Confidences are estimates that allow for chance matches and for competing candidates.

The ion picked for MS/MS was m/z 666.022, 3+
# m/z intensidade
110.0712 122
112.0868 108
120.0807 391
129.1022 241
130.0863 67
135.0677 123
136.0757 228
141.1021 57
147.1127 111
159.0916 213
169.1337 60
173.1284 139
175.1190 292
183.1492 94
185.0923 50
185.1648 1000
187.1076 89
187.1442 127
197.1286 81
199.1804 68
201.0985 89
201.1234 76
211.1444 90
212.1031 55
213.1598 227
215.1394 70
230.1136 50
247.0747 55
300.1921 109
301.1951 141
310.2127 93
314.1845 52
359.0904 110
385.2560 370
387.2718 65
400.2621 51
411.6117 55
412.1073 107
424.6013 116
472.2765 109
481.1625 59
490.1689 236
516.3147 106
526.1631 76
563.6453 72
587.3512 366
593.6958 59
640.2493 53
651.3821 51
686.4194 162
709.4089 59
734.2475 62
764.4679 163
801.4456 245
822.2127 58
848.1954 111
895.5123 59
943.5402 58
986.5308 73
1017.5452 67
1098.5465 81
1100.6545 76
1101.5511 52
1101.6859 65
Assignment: IPVIGAGGVMDGQDVAEVLR
Assignment confidence: 0.99
Mods: none
Backbone bonds with an ion: 11 of 19
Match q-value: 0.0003
Measured neutral mass: 1995.044 Da
Residues the ladder does not order: I1-P2, I4-V9, G12-Q13, V18-L19
Explained peaks:
587.3512,y5
175.1190,y1
801.4456,y7
764.4679,b9
686.4194,y6
112.0868,immonium R-NH3
516.3147,y4
183.1492,a2
310.2127,b3
211.1444,b2
986.5308,y9
387.2718,y3
895.5123,b10
1101.5511,y10

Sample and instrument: The peptides result from digestion with trypsin. Fragmentation was carried out by HCD, with Orbitrap Exploris 480 as the instrument.